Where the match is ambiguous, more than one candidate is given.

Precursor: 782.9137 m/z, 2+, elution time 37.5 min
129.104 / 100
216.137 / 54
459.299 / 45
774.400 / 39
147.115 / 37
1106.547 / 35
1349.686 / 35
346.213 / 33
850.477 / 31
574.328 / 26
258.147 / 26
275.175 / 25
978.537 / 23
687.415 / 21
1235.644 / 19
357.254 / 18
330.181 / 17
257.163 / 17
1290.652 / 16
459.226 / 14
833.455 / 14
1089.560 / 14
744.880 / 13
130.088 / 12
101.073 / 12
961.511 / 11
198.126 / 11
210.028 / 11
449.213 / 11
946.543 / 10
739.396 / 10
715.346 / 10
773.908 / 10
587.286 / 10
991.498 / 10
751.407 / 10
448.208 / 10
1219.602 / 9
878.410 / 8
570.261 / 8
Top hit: SKNEQQYLDLAQK
Match probability: 99%
PTMs: none | Chemical formula: C67H109N19O24 | Precursor mass error: +15.0 ppm | Explained intensity: 85% | Bond coverage: 12 of 12 | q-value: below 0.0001 | Protein's organism: Leuconostoc gelidum | Order not fixed by the main ion series: none
Annotated peaks: 147.115 [y_1]; 275.175 [y_2]; 346.213 [y_3]; 459.299 [y_4]; 574.328 [y_5]; 687.415 [y_6]; 850.477 [y_7]; 978.537 [y_8]; 1235.644 [y_10]; 1349.686 [y_11]; 739.396 [y_12(2+)]; 216.137 [b_2]; 330.181 [b_3]; 459.226 [b_4]; 587.286 [b_5]; 715.346 [b_6]; 878.410 [b_7]; 991.498 [b_8]; 1219.602 [b_10]; 1290.652 [b_11]; 129.104 [y_1-H2O]; 130.088 [y_1-NH3]; 257.163 [y_2-H2O]; 258.147 [y_2-NH3]; 833.455 [y_7-NH3]; 961.511 [y_8-NH3]; 198.126 [b_2-H2O]; 570.261 [b_5-NH3]; 773.908 [precursor-H2O(2+)]; 774.400 [precursor-NH3(2+)]; 101.073 [Imm-Q]

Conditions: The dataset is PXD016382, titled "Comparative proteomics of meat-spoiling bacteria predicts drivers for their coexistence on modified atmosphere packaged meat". Sample details: material: bacterial cells; medium: meat simulation medium; time: exponential growth phase. The proteins underwent trypsin digestion. The fragmentation method was HCD, and the measurements were made on Q Exactive HF-X.